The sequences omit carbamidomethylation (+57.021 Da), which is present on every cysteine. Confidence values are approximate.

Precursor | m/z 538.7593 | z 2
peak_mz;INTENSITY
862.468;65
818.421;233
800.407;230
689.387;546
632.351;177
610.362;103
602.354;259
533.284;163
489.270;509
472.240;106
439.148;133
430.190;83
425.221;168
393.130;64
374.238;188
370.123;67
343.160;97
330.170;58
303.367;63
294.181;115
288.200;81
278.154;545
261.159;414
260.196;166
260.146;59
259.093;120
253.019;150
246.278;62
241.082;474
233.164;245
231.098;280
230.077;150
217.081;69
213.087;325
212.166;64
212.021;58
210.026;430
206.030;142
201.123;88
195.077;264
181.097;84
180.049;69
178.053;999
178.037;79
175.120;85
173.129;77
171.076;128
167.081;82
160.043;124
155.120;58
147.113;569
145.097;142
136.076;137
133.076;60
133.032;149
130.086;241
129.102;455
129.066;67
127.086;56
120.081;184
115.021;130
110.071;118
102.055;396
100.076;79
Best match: EEESLDNIK
Confidence in the match: very strong, 99%
Precursor mass error: +0.7 ppm
Intensity explained: 41%
Backbone bonds with an ion: 7 of 8
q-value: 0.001
Ions assigned:
* 147.113 = y1
* 689.387 = y6
* 489.270 = y4
* 241.082 = b2-H2O
* 129.102 = y1-H2O
* 102.055 = a1
* 231.098 = a2
* 602.354 = y5
* 130.086 = y1-NH3
* 818.421 = y7
* 800.407 = y7-H2O
* 374.238 = y3
* 260.196 = y2
* 259.093 = b2
* 472.240 = y4-NH3
* 343.160 = int(LDN)
* 370.123 = b3-H2O

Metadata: Proteins were cut into peptides with trypsin. Run on Q Exactive, fragmented with HCD.